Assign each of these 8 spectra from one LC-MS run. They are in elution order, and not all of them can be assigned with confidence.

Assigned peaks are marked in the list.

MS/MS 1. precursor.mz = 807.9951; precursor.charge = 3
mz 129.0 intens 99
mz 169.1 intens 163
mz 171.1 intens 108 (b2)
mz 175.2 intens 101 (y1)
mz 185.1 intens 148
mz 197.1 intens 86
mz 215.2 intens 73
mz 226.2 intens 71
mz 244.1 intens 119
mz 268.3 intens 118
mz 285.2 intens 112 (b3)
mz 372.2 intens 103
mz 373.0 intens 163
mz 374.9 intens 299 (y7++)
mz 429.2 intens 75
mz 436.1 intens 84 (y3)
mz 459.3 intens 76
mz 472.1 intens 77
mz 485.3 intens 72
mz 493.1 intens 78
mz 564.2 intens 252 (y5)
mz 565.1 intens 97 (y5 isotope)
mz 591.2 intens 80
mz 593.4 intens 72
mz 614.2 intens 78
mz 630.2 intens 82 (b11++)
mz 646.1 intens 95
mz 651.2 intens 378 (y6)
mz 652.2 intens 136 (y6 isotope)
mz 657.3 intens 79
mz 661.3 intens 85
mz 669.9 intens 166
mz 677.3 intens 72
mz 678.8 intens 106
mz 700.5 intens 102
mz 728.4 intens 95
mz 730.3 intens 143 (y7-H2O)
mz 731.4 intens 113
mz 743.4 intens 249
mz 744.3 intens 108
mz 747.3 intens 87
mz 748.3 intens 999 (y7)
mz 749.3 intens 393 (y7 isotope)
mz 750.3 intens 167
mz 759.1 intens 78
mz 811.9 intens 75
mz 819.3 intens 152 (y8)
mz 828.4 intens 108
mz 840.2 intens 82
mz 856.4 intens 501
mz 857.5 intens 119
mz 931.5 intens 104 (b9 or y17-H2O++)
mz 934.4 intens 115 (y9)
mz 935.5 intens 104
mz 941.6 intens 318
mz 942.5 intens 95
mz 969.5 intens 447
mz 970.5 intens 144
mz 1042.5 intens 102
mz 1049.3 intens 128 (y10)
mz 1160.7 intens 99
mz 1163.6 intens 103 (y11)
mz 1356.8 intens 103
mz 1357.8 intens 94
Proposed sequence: VANEETDTAT[+79.9663]FNDDAPSGATC[+57.0215]R (60%) / VANEETDT[+79.9663]ATFNDDAPSGATC[+57.0215]R (20%) / VANEET[+79.9663]DTATFNDDAPSGATC[+57.0215]R (15%)
Positional isomers that this scan does not fully resolve.
Protein match: ERAD-associated E3 ubiquitin-protein ligase DOA10 (SSM4, P40318)
Position in protein: 19-40
Precursor neutral mass: 2420.963 Da

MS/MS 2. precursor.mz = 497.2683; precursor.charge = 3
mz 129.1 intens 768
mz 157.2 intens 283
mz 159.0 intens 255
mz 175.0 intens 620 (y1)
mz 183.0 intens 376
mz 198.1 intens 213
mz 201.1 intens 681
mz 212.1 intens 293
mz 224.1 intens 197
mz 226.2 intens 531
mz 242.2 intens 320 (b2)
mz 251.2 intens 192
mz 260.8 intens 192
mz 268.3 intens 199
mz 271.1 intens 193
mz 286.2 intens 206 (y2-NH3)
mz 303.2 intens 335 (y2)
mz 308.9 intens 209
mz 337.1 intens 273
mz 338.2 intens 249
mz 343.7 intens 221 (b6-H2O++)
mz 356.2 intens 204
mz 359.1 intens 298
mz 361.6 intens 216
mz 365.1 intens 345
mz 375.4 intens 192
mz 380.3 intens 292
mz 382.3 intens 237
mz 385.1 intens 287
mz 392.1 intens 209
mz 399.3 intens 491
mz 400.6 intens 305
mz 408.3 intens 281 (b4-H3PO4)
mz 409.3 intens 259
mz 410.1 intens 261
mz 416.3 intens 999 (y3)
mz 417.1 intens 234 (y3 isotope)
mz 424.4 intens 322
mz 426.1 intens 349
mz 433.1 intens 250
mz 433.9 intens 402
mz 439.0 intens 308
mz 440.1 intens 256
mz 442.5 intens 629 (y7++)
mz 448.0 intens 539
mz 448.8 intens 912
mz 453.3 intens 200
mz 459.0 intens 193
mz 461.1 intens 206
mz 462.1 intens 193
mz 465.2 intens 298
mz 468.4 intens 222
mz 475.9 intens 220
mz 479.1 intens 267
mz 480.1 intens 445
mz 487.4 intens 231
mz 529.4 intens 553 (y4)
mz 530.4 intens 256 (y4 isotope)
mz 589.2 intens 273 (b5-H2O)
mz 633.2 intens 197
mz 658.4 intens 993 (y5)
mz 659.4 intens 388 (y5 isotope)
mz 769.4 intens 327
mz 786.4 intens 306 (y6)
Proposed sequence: IKS[+79.9663]PTPQEILQR (75%) / IKSPT[+79.9663]PQEILQR (20%)
Positional isomers that this scan does not fully resolve.
Protein match: Chromatin modification-related protein EAF1 (EAF1, Q06337)
Position in protein: 967-978
Precursor neutral mass: 1488.783 Da

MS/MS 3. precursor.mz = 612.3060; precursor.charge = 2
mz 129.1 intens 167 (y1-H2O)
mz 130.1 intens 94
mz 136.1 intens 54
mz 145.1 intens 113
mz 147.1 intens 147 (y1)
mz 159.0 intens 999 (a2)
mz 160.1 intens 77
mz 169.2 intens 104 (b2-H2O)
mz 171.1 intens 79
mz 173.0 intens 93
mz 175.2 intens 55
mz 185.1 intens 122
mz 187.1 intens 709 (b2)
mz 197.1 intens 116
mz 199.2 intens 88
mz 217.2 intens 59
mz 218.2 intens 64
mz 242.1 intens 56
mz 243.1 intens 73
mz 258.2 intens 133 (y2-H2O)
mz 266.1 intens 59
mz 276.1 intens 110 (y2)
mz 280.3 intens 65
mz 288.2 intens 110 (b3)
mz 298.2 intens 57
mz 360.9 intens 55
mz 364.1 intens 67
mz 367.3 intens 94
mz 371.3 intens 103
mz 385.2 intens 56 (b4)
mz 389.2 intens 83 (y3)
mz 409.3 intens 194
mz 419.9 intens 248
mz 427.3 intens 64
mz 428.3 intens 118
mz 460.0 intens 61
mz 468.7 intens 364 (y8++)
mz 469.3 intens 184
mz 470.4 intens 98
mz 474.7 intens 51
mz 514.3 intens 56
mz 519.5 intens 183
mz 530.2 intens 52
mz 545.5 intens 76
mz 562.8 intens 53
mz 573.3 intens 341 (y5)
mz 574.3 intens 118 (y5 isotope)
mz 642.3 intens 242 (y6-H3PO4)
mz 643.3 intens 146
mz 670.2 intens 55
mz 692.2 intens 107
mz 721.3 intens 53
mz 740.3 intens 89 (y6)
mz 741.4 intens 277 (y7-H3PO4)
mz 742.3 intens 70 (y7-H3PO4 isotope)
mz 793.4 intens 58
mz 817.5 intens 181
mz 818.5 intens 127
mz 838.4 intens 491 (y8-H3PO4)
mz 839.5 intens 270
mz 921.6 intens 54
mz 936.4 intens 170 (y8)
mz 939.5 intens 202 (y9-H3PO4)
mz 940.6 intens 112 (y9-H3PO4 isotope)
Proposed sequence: SVTPVS[+79.9663]PSIEK (98%)
Calculated mass: 1222.5846 Da
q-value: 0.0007
Protein match: Chromatin modification-related protein YNG2 (YNG2, P38806)
Position in protein: 183-193
Precursor neutral mass: 1222.597 Da

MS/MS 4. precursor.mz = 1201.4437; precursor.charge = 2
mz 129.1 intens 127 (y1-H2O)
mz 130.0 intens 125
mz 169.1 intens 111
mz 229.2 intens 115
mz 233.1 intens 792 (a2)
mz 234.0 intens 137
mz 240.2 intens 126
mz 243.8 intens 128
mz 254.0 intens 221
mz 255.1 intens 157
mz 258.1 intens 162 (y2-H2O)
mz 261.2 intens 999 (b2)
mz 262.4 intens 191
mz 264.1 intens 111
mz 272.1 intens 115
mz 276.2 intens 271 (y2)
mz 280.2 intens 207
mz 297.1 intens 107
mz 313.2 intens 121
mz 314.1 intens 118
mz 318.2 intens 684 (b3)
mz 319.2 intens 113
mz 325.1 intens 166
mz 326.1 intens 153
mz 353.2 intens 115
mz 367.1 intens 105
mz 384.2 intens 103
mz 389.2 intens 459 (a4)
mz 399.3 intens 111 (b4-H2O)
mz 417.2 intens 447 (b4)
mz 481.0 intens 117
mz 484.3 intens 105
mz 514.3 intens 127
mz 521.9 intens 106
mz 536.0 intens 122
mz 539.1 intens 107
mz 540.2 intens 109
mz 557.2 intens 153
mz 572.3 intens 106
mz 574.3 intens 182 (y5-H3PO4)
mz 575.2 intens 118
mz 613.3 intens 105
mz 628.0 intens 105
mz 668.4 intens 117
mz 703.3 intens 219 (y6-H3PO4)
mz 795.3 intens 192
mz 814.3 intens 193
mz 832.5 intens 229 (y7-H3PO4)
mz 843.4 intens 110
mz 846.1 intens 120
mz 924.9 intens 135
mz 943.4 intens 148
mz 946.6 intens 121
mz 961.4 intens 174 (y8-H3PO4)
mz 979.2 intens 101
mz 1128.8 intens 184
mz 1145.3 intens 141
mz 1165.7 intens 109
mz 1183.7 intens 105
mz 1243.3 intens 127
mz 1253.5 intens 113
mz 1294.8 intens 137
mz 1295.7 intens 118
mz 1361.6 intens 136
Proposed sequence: M[+15.9949]IGVLNNSSES[+79.9663]DEEES[+79.9663]NDEK (45%) / M[+15.9949]IGVLNNSS[+79.9663]ESDEEES[+79.9663]NDEK (25%) / M[+15.9949]IGVLNNS[+79.9663]SESDEEES[+79.9663]NDEK (20%)
Positional isomers that this scan does not fully resolve.
Protein match: 26S proteasome regulatory subunit RPN13 (RPN13, O13563)
Position in protein: 125-144
Precursor neutral mass: 2400.873 Da

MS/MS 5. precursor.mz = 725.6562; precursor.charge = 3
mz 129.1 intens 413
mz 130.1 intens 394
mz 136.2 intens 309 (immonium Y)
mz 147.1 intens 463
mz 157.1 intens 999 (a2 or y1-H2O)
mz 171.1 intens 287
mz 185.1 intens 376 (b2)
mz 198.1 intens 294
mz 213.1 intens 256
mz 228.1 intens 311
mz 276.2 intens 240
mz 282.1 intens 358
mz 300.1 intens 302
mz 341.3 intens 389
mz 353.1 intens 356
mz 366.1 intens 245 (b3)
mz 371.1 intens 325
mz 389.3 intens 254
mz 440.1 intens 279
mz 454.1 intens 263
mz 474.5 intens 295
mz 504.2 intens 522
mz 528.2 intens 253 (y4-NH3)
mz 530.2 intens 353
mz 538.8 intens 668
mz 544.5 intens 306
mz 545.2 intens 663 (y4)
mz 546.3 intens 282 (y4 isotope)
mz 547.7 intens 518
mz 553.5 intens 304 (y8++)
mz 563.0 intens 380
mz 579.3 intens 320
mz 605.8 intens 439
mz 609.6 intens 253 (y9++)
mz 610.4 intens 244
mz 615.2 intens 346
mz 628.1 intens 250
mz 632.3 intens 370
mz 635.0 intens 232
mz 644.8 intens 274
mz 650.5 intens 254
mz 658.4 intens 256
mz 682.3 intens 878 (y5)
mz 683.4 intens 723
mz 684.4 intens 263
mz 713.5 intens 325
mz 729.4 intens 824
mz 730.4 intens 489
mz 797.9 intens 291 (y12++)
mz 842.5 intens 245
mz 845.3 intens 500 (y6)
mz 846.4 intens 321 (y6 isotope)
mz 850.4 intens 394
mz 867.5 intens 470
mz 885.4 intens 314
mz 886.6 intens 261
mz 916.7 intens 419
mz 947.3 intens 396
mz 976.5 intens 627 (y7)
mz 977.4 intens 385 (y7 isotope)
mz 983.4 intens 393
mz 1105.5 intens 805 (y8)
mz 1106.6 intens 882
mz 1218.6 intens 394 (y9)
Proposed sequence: ALT[+79.9663]NTDNFIEMYHNQQR (65%) / ALTNT[+79.9663]DNFIEMYHNQQR (35%)
Positional isomers that this scan does not fully resolve.
Protein match: Serine/threonine-protein kinase PKH2 (PKH2, Q12236)
Position in protein: 72-88
Precursor neutral mass: 2173.947 Da

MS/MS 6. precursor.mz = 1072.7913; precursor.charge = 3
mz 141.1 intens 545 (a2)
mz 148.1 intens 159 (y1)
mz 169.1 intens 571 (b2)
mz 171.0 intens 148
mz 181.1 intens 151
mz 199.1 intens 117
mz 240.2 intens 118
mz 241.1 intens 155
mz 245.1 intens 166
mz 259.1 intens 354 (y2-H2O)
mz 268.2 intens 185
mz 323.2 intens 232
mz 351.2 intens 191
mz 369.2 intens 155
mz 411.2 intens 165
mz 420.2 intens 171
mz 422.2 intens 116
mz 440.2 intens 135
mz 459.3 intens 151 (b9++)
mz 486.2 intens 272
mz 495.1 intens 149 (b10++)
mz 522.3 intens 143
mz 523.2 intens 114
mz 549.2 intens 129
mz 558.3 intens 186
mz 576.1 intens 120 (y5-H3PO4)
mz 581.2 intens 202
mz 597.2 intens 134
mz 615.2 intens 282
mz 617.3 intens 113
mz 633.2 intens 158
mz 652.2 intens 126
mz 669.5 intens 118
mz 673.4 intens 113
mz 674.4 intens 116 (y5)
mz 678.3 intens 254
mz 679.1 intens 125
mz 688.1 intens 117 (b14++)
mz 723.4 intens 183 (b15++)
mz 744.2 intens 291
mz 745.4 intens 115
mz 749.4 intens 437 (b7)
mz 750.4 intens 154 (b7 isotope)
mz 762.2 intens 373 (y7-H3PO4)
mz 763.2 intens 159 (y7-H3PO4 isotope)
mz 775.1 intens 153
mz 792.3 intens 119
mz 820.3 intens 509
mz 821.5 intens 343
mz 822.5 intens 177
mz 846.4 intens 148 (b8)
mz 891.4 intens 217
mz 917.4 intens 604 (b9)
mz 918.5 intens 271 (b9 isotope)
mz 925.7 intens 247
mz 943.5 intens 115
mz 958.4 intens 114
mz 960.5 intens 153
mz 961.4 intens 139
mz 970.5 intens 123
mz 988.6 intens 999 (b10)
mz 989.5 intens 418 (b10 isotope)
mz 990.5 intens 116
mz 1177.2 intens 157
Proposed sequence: APPPKEEPAAPTSTATNMFSALM[+15.9949]GES[+79.9663]DDEE (45%) / APPPKEEPAAPTSTATNM[+15.9949]FSALMGES[+79.9663]DDEE (35%) / anything else (20%)
Positional isomers that this scan does not fully resolve.
Precursor neutral mass: 3215.352 Da

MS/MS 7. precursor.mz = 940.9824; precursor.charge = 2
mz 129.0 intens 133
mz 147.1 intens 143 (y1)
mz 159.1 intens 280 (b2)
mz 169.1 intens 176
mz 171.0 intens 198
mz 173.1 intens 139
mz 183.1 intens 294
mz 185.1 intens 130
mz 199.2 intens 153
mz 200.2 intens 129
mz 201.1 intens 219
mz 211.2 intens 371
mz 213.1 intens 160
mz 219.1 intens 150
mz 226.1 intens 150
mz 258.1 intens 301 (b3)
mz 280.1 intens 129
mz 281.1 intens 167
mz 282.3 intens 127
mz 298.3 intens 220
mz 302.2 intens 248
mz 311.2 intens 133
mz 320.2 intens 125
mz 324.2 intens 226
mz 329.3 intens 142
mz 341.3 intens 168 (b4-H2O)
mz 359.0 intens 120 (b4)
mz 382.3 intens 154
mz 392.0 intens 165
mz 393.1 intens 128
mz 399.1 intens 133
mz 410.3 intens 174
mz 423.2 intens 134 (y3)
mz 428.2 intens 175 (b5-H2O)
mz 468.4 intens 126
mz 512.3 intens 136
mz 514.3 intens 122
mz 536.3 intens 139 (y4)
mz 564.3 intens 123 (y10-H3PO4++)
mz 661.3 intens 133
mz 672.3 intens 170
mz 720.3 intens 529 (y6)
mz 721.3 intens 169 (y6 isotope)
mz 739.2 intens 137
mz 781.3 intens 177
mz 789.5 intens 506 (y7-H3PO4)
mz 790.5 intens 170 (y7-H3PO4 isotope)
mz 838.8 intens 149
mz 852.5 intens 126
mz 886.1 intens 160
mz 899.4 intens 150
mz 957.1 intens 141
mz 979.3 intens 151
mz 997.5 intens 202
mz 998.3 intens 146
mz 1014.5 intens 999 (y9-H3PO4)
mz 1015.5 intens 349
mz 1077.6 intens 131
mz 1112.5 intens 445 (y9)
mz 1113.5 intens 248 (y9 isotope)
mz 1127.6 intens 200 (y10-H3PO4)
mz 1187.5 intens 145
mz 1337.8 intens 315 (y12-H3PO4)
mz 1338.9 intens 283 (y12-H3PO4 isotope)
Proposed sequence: SAVTSPLLPQS[+79.9663]PSLFEK (98%)
Calculated mass: 1879.9332 Da
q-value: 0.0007
Protein match: Protein BNI1 (BNI1, P41832)
Position in protein: 1334-1350
Precursor neutral mass: 1879.950 Da

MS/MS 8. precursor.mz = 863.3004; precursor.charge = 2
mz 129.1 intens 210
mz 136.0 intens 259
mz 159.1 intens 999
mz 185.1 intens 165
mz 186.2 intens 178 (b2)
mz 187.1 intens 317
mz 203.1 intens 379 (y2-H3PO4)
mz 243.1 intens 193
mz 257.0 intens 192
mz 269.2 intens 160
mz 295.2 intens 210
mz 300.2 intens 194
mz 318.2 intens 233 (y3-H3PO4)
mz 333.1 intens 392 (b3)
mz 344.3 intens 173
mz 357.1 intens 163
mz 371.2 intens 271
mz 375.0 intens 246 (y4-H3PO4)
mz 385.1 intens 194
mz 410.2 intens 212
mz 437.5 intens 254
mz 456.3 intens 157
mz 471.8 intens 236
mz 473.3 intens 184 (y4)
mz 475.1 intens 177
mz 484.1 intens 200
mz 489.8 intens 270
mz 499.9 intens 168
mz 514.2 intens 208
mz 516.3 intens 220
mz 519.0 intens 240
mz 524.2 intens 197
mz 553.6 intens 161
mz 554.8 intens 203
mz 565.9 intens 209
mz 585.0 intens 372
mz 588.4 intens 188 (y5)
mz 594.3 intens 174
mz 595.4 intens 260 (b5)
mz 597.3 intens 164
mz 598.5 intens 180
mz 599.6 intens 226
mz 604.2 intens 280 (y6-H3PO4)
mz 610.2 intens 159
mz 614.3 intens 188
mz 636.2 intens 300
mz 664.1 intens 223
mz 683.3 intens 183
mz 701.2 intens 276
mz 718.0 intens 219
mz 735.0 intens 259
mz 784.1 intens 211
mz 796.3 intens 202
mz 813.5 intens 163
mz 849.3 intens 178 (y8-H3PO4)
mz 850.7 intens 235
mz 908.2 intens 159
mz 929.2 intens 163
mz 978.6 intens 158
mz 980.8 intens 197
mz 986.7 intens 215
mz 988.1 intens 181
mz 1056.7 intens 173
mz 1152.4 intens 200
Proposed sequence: ANM[+15.9949]FDALMNNDGDS[+79.9663]D (98%)
Calculated mass: 1724.5695 Da
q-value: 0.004
Protein match: Eukaryotic initiation factor 4F subunit p130 (TIF4632, P39936)
Position in protein: 900-914
Precursor neutral mass: 1724.586 Da

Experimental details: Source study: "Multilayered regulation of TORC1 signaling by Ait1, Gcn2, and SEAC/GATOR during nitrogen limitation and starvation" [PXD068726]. Sample: Saccharomyces cerevisiae. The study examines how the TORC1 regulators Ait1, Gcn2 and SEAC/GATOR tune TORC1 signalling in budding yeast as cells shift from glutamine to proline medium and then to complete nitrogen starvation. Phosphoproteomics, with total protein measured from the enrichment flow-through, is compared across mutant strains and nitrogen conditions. Digestion: trypsin. Spectra from Orbitrap Fusion Lumos. Fragment m/z values are accurate only to about 0.5.